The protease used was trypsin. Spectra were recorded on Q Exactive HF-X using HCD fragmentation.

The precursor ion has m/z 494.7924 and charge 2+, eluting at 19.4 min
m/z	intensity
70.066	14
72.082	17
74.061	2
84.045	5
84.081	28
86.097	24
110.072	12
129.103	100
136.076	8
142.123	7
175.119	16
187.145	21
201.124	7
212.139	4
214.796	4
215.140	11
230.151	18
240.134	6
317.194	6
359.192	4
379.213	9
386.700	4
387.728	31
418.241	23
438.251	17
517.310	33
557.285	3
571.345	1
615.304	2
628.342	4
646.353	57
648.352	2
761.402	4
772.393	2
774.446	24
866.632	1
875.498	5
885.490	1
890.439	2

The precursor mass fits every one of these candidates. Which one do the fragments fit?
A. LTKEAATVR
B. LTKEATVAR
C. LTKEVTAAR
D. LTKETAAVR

LTKEVTAAR, candidate C. Matching the b and y ions to the spectrum gives 8 for A, 8 for B, 11 for C and 8 for D.

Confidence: very strong
Peak annotations: {"y1 +R": 175.119, "y3 +AA": 317.194, "y4 +T": 418.241, "y5 +V": 517.310, "y6 +E": 646.353, "y7 +K": 774.446, "y7^2+": 387.728, "y8 +T": 875.498, "y8^2+": 438.251, "b2 +LT": 215.140, "b5 +KEV": 571.345, "y6-18": 628.342, "y7-17^2+": 379.213, "a2": 187.145, "internal-VT": 201.124, "internal-TK-18": 212.139, "internal-TK": 230.151, "internal-TKE": 359.192, "imm(V)": 72.082, "imm(T)": 74.061, "imm(E-18)": 84.045, "imm(K-17)": 84.081, "imm(L/I)": 86.097}